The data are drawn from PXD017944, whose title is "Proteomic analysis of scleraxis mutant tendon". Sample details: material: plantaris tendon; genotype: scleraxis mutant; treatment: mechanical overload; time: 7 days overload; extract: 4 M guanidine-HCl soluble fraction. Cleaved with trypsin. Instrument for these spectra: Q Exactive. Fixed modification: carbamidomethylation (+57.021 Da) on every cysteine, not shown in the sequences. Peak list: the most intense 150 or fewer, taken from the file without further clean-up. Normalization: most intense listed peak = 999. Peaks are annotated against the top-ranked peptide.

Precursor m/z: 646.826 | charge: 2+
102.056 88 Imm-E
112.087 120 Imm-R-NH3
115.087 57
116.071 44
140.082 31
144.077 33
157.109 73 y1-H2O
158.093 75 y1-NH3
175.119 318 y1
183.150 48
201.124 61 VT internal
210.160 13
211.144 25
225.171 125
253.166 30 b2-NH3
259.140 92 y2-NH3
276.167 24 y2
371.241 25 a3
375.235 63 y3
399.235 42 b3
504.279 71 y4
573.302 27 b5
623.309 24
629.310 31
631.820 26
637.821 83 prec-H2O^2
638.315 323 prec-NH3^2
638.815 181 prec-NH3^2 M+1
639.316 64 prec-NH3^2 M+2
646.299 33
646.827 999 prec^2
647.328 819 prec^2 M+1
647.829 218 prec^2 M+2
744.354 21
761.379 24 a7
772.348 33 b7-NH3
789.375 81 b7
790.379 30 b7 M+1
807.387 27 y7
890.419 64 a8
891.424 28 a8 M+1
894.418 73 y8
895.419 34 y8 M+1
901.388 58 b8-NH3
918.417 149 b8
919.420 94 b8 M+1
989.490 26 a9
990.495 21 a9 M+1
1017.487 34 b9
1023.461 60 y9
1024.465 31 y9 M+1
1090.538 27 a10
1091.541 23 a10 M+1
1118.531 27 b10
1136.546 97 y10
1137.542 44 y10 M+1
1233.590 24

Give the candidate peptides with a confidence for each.
RLESSSEEVTR
Posterior probability: 99%

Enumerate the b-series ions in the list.
b3, b5, b7, b8, b9 and b10.

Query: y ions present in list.
y1, y2, y3, y4, y7, y8, y9 and y10.

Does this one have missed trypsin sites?
missed=1; after R1.

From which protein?
Myocilin (Myoc, O70624), residues 155 to 165 (not unique: other genes encoding it, 1).